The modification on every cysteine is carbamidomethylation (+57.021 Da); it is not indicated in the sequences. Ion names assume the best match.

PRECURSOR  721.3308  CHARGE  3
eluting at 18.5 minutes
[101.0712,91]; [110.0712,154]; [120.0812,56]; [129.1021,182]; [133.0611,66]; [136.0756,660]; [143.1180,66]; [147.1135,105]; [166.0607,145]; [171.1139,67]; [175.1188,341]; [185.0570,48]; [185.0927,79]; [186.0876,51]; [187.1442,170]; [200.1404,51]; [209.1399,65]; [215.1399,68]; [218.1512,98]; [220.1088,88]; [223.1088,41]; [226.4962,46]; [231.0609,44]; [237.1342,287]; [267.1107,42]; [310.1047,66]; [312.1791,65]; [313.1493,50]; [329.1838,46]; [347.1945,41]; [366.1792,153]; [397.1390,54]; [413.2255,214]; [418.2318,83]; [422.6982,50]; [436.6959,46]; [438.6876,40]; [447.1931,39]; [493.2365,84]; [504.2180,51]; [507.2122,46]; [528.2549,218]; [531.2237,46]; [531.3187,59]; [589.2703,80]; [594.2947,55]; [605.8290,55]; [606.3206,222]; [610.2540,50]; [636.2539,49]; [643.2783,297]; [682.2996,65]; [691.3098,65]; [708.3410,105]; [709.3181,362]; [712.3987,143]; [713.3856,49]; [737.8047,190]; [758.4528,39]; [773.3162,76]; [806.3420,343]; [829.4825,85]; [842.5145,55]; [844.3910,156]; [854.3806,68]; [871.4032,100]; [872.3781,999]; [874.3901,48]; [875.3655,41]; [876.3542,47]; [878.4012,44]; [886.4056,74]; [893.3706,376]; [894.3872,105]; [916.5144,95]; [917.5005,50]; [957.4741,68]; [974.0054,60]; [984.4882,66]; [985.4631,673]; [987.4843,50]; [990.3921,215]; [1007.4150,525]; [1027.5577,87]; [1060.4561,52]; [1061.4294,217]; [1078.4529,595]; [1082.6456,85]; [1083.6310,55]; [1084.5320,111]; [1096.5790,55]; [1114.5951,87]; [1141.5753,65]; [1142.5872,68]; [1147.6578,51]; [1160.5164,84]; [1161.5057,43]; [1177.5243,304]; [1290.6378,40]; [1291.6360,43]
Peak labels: [(175.1188, "y1 +R"), (312.1791, "y2 +H"), (413.2255, "y3 +T"), (528.2549, "y4 +D"), (643.2783, "y5 +D"), (806.3420, "y6 +Y"), (893.3706, "y7 +S"), (447.1931, "y7++"), (1007.4150, "y8 +N"), (504.2180, "y8++"), (1078.4529, "y9 +A"), (1177.5243, "y10 +V"), (589.2703, "y10++"), (237.1342, "b2 +VH"), (366.1792, "b3 +E"), (594.2947, "b5 +LN[+0.9840]"), (709.3181, "b6 +D"), (872.3781, "b7 +Y"), (436.6959, "b7++"), (985.4631, "b8 +I"), (493.2365, "b8++"), (1084.5320, "b9 +V"), (875.3655, "y7-H2O"), (876.3542, "y7-NH3"), (990.3921, "y8-NH3"), (1060.4561, "y9-H2O"), (1061.4294, "y9-NH3"), (531.2237, "y9-NH3++"), (1160.5164, "y10-NH3"), (691.3098, "b6-H2O"), (854.3806, "b7-H2O"), (209.1399, "a2"), (957.4741, "a8"), (143.1180, "internal VA-CO"), (171.1139, "internal VA"), (186.0876, "internal AN"), (231.0609, "internal N[+0.9840]D"), (267.1107, "internal HE"), (507.2122, "internal LN[+0.9840]DY"), (110.0712, "immonium H"), (136.0756, "immonium Y")]
Candidate peptides: {"VHELN[+0.9840]DYIVANSYDDTHR": "95%"}
Modifications: deamidation on N5; Elemental formula: C93H136N26O34; Share of listed intensity explained: 65%; Backbone bonds with an ion: 15 of 17; Precursor neutral mass: 2160.971 Da; Stretches of unproven order: V1-H2, L4-N5

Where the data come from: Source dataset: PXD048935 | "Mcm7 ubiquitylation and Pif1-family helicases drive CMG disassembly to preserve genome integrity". Species: Saccharomyces cerevisiae. Experimental condition: strain: W303 background; material: cell extract immunoprecipitate; time: mid S-phase; extract: IgG immunoprecipitation, gel lane cut into 40 slices. Digestion was done with trypsin. The mass spectrometer was Orbitrap Exploris 480.